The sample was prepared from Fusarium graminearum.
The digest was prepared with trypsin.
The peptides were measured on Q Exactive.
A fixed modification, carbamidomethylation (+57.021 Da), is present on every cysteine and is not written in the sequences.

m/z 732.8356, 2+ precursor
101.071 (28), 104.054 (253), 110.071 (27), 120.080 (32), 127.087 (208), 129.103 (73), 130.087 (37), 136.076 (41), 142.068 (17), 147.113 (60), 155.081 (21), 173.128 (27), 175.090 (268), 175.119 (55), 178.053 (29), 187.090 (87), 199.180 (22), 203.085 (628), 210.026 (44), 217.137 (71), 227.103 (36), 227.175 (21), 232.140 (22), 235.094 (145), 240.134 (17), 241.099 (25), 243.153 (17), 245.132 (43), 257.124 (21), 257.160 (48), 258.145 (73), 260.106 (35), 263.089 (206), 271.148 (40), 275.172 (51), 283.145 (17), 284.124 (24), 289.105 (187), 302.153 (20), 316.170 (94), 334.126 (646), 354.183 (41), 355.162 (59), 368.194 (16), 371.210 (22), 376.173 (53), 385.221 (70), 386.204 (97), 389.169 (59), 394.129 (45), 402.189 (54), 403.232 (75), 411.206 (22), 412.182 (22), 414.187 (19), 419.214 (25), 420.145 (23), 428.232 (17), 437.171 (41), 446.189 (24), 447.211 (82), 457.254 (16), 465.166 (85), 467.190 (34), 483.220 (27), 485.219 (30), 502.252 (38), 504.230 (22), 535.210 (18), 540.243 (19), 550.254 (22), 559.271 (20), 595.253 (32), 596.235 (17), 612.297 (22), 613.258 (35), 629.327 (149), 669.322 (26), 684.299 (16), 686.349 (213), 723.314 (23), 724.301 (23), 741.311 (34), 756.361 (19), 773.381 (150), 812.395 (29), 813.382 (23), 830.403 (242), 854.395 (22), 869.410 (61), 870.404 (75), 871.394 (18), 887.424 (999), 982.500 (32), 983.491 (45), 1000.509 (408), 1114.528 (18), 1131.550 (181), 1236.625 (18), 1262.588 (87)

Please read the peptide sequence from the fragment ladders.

Charge 2+ and m/z 732.8356 put the neutral mass of the precursor at 1463.657 Da.

Reading the y ions from the C-terminus, with water plus a proton (19.018) as the start:
y1 147.113: +128.095 = K
y2 275.172: +128.059 = Q
y3 403.232: +128.060 = Q
y5 629.327: +226.095 = a gap that fits E + P (order open)
y6 686.349: +57.022 = G
y7 773.381: +87.032 = S
y8 830.403: +57.022 = G
y9 887.424: +57.021 = G
y10 1000.509: +113.085 = L/I
y11 1131.550: +131.041 = M
y12 1262.588: +131.038 = M
Delta (MH+ - last y): 202.08 = a gap that fits A + M, or D + S, or T + T (order open)

b ions in order from the N-terminus, measured from a proton (1.007):
b2 203.085: +202.078 = a gap that fits A + M, or D + S, or T + T (order open)
b3 334.126: +131.041 = M
b4 465.166: +131.040 = M

Together the steps give (202.078 Da)MMLGGSG(226.095 Da)QQK, with each open stretch written as its mass. Each L may be isoleucine.

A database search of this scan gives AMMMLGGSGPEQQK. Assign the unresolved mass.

AM accounts for the 202.078 gap (calc. 202.078).
PE accounts for the 226.095 gap (calc. 226.095).
The peptide's calculated mass is 1463.657 Da.

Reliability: 99%
Ions assigned: immonium Q = 101.071; immonium M = 104.054; internal GP-CO = 127.087; y(1)-H2O = 129.103; y(1)-NH3 = 130.087; y(1) = 147.113; internal GP = 155.081; a(2) = 175.090; b(2) = 203.085; internal ML-CO = 217.137; internal PE = 227.103; internal MM-CO = 235.094; internal ML = 245.132; internal QQ = 257.124; y(2)-H2O = 257.160; y(2)-NH3 = 258.145; internal MM = 263.089; y(2) = 275.172; internal GPE = 284.124; internal MLG = 302.153; b(3) = 334.126; internal PEQ = 355.162; internal MML = 376.173; y(3)-H2O = 385.221; y(3)-NH3 = 386.204; internal MMM = 394.129; y(3) = 403.232; internal GPEQ = 412.182; a(4) = 437.171; b(4) = 465.166; internal PEQQ = 483.220; y(5)-NH3 = 612.297; y(5) = 629.327; y(6)-NH3 = 669.322; y(6) = 686.349; y(7)-NH3 = 756.361; y(7) = 773.381; y(8)-H2O = 812.395; y(8)-NH3 = 813.382; y(8) = 830.403; y(9)-H2O = 869.410; y(9)-NH3 = 870.404; y(9) = 887.424; y(10)-H2O = 982.500; y(10)-NH3 = 983.491; y(10) = 1000.509; y(11)-NH3 = 1114.528; y(11) = 1131.550; y(12) = 1262.588